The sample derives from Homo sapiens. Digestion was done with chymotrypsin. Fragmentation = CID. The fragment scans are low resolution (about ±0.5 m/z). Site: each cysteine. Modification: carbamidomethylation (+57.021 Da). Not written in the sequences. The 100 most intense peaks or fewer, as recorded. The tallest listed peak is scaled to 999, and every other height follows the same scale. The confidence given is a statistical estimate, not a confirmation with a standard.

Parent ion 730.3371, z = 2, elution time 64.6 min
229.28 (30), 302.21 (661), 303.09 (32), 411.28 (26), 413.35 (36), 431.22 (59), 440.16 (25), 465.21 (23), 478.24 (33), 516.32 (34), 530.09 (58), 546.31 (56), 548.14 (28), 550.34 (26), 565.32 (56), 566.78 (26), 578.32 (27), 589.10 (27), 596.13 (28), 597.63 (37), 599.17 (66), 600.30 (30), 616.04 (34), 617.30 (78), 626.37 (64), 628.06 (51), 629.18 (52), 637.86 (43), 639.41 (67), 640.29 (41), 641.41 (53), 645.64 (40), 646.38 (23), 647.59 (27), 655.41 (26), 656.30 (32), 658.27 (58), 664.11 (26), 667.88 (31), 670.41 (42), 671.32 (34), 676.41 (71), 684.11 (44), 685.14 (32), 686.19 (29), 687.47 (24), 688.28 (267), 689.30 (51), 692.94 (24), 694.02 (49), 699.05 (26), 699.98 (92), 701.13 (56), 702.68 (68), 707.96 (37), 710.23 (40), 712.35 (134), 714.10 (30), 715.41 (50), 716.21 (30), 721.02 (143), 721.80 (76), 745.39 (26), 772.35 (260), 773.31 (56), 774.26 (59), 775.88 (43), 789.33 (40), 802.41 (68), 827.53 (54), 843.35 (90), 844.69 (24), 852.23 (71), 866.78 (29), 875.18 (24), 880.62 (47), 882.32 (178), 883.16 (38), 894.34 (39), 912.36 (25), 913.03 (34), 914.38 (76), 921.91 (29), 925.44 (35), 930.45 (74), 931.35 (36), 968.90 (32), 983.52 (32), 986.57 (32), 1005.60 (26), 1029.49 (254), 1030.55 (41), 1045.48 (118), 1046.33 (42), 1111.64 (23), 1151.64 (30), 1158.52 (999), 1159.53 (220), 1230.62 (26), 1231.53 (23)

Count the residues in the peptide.
Its length is 14 residues.

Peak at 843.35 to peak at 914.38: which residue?
Difference 71.03, in line with alanine (A) (residue mass 71.04).

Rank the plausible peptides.
1. VSACQAAGGQVEPW: 99%

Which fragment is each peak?
- 302.21: y2 +PW
- 431.22: y3 +E
- 658.27: y5 +QV
- 715.41: y6 +G
- 772.35: y7 +G
- 843.35: y8 +A
- 914.38: y9 +A
- 546.31: b5
- 617.30: b6 +A
- 688.28: b7 +A
- 745.39: b8 +G
- 802.41: b9 +G
- 930.45: b10 +Q
- 1029.49: b11 +V
- 1158.52: b12 +E
- 670.41: b7-H2O
- 721.02: precursor-H2O^2
- 689.30: b7 M+1
- 773.31: y7 M+1
- 931.35: b10 M+1
- 1030.55: b11 M+1
- 1159.53: b12 M+1

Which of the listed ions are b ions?
b5, b6, b7, b8, b9, b10, b11 and b12.

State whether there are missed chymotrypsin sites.
Missed cleavages: none.